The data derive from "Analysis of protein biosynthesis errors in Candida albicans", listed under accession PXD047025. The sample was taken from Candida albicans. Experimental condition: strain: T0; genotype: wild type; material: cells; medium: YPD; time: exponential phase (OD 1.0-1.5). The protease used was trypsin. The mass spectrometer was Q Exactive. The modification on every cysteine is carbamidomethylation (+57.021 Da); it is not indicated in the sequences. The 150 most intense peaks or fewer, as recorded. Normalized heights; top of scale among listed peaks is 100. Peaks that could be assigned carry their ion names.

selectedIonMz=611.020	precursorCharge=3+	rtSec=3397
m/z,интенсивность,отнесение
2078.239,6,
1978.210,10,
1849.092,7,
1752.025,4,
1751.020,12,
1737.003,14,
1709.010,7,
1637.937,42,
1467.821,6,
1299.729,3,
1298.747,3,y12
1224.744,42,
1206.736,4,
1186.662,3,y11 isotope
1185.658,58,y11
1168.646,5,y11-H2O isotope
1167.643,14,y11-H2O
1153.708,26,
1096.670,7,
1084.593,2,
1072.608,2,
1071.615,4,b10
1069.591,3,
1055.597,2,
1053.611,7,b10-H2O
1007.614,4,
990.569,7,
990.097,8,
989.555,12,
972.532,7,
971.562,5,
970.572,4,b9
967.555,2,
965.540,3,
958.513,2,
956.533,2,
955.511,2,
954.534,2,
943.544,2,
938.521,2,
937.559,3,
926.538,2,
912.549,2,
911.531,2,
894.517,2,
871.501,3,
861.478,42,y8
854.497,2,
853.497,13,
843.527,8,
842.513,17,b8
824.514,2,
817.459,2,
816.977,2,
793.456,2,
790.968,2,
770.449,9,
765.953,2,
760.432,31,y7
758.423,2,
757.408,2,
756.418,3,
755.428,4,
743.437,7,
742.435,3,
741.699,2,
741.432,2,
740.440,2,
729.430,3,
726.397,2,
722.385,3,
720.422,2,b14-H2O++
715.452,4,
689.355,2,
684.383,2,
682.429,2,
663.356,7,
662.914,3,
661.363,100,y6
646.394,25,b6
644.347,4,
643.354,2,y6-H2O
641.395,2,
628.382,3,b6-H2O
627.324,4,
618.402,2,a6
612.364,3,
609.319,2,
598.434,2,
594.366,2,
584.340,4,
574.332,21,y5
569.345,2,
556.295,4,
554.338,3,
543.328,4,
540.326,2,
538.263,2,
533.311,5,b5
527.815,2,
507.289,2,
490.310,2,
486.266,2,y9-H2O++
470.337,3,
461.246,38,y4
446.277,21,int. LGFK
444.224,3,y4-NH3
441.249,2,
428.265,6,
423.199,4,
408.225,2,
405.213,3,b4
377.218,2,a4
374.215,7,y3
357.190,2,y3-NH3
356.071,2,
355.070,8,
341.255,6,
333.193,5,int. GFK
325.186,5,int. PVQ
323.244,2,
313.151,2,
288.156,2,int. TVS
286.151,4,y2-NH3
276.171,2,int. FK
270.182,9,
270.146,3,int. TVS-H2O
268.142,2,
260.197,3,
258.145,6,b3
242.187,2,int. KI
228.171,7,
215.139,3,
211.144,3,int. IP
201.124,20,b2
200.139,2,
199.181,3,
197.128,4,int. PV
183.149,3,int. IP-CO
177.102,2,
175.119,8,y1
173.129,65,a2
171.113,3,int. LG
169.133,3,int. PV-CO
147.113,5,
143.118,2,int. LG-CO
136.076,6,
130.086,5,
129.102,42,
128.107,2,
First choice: SLGFKIPVQTVSISAQR [99%]
Modifications: none; Chemical formula: C82H139N23O24; Calculated monoisotopic mass: 1830.0363 Da; Organism: Candida albicans; Observed mass: 1830.038 Da